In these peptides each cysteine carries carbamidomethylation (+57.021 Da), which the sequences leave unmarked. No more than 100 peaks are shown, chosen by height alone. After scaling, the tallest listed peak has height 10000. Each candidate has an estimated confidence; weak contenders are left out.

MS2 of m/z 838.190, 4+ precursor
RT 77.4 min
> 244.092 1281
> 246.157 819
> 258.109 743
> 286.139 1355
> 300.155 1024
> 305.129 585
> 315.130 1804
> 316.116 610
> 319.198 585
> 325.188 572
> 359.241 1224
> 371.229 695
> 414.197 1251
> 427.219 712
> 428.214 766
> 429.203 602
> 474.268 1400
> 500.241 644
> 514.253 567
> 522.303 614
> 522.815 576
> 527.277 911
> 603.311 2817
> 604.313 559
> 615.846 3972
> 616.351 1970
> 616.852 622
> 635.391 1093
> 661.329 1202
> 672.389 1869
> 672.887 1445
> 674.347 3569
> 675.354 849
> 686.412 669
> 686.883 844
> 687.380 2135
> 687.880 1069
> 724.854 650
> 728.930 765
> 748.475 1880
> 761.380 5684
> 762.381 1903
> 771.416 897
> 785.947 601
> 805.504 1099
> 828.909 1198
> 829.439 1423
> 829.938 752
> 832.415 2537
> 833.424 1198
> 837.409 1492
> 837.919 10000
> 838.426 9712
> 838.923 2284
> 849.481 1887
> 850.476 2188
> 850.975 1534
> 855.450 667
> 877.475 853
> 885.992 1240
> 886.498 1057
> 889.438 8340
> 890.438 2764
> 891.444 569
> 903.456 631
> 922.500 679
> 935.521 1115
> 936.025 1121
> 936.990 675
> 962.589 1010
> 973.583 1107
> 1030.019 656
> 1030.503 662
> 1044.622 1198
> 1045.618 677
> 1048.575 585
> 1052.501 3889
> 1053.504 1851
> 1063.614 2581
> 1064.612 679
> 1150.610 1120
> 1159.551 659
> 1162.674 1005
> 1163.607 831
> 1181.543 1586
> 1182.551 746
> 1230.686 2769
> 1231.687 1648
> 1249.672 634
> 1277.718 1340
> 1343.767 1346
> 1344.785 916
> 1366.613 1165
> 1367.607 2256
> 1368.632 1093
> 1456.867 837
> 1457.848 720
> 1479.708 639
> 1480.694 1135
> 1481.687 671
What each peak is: 244.092 is NE internal, 246.157 is y2, 258.109 is AGE internal, 300.155 is GEL internal, 315.130 is NEA internal, 316.116 is GQ(+0.98)E internal, 359.241 is y3, 414.197 is NEAV internal, 428.214 is INEA internal, 474.268 is y4, 522.303 is b5, 522.815 is b11++, 603.311 is y5, 604.313 is y5 13C, 615.846 is b13++, 616.351 is b13++ 13C, 616.852 is b13++ 13C2, 635.391 is b6, 672.389 is b14++, 672.887 is b14++ 13C, 674.347 is y6, 675.354 is y6 13C, 728.930 is b15++, 748.475 is b7, 761.380 is y7, 762.381 is y7 13C, 785.947 is b16++, 832.415 is y8, 833.424 is y8 13C, 850.476 is b17++, 850.975 is b17++ 13C, 877.475 is b18-NH3++, 885.992 is b18++, 886.498 is b18++ 13C, 889.438 is y9, 890.438 is y9 13C, 891.444 is y9 13C2, 935.521 is b19++, 936.025 is b19++ 13C, 973.583 is b10, 1044.622 is b11, 1045.618 is b11 13C, 1052.501 is y10, 1053.504 is y10 13C, 1181.543 is y11, 1182.551 is y11 13C, 1230.686 is b13, 1231.687 is b13 13C, 1343.767 is b14, 1367.607 is y13, 1480.694 is y14, 1481.687 is y14 13C
Top hit: ILGTHIIGPAAGELINEAVLGQ(+0.98)EYGASAEDIAR - leaning; or ILGTHIIGPAAGELINEAVLGQEYGASAEDIAR with an M+1 precursor - doubtful
Either deamidation, or the instrument picked a heavier isotope.
Protein match: Dihydrolipoyl dehydrogenase (PSYICH_LOCUS2886, A0A9P0G820) | Taxon: Psylliodes chrysocephalus | Observed mass: 3348.731 Da

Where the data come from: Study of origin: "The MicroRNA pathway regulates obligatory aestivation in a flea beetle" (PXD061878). The sample derives from Psylliodes chrysocephalus. The sample: material: whole body, adult females (pool of 4). Enzyme: trypsin. Instrument used: Q Exactive. Fragmentation used: HCD.